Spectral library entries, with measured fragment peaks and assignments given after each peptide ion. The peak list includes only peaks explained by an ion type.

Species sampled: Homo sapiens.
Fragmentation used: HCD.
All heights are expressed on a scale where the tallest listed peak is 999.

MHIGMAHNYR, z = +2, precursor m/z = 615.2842
• 110.071 [160] H immonium
• 175.119 [205] y1
• 223.155 [151] internal HI-CO
• 241.112 [197] a2
• 251.150 [88] internal HI
• 269.107 [999] b2
• 338.182 [40] y2
• 382.190 [141] b3
• 397.165 [33] internal GMAH
• 435.198 [35] y3-NH3
• 452.225 [45] y3
• 589.286 [56] y4
• 660.320 [91] y5
• 791.363 [84] y6
• 831.356 [52] y7-NH3
• 848.382 [640] y7
• 961.466 [499] y8
Confidence: 0.99

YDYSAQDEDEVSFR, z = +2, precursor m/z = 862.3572
• 101.071 [84] Q immonium
• 102.055 [63] E immonium
• 136.075 [999] Y immonium
• 158.092 [38] y1-NH3
• 159.076 [46] internal SA
• 175.118 [166] y1
• 244.091 [65] internal QD
• 245.076 [39] internal DE
• 251.102 [237] a2
• 279.097 [351] b2
• 322.186 [49] y2
• 348.118 [53] internal DYS-H2O
• 366.129 [39] internal DYS
• 409.217 [159] y3
• 442.158 [47] b3
• 508.285 [70] y4
• 511.181 [36] b4-H2O
• 637.327 [105] y5
• 752.355 [79] y6
• 881.396 [165] y7
• 996.422 [262] y8
• 1106.461 [46] y9-H2O
• 1107.455 [108] y9-NH3
• 1124.483 [173] y9
• 1195.522 [195] y10
• 1265.517 [38] y11-NH3
• 1282.552 [202] y11
Confidence: 0.99